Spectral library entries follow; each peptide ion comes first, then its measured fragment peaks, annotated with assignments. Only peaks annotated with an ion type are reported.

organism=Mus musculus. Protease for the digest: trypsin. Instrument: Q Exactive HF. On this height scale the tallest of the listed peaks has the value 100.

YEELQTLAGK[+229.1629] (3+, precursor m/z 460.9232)
1. 136.076:76 [immonium Y]
2. 187.144:8 [int(TL-CO)]
3. 197.129:9 [int(TL-H2O)]
4. 212.103:14 [int(QT-H2O)]
5. 215.139:9 [int(TL)]
6. 225.123:8 [int(EL-H2O)]
7. 230.113:3 [int(QT)]
8. 230.170:44 [tag ion]
9. 231.097:3 [int(EE-CO)]
10. 241.082:6 [int(EE-H2O)]
11. 242.150:8 [int(LQ)]
12. 243.134:5 [int(EL)]
13. 259.092:13 [int(EE)]
14. 265.118:38 [a2]
15. 275.102:2 [b2-H2O]
16. 293.113:51 [b2]
17. 353.181:4 [int(ELQ-H2O)]
18. 354.165:6 [int(EEL-H2O)]
19. 371.192:2 [int(ELQ)]
20. 372.177:5 [int(EEL)]
21. 376.275:31 [y1]
22. 394.161:4 [a3]
23. 404.145:3 [b3-H2O]
24. 422.155:35 [b3]
25. 433.297:98 [y2]
26. 504.334:100 [y3]
27. 507.245:3 [a4]
28. 535.240:8 [b4]
29. 617.418:6 [y4]
30. 718.467:2 [y5]
How sure: high, 99%